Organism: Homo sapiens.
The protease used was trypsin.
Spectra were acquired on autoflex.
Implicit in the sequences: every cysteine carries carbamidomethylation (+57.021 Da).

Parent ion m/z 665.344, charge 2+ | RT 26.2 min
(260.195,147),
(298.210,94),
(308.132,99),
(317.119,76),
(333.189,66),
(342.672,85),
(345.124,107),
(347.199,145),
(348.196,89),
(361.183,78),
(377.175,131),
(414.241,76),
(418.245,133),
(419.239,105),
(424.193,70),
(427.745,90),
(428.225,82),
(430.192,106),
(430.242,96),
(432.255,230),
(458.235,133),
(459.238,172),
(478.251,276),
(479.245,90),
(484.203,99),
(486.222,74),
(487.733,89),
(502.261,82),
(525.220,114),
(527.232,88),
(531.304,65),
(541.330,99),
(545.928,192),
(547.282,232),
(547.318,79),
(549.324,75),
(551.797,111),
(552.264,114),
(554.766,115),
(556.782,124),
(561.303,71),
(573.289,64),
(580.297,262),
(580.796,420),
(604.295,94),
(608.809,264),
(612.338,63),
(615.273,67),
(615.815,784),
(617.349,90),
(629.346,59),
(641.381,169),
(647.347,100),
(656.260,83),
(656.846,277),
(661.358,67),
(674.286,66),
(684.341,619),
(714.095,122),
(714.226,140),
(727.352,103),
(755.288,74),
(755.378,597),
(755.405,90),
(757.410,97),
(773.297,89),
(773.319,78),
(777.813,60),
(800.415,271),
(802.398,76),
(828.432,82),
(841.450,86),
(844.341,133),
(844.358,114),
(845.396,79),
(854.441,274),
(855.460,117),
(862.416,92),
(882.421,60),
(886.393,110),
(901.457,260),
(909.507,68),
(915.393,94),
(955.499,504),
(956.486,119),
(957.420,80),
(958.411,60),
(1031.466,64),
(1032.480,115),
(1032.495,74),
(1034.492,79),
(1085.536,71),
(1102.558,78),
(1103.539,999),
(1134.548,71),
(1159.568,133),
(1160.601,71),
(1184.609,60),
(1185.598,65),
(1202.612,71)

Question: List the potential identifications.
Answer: IIAMTCTHAALK
ID confidence: 99%

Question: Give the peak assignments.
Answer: y2 = 260.20, b3 = 298.21, y10^2 = 552.26, y11^2 = 608.81, precursor-17^2 = 656.85, y7 = 800.42, y8 = 901.46, y9 = 1032.50, y10-18 = 1085.54, y10 = 1103.54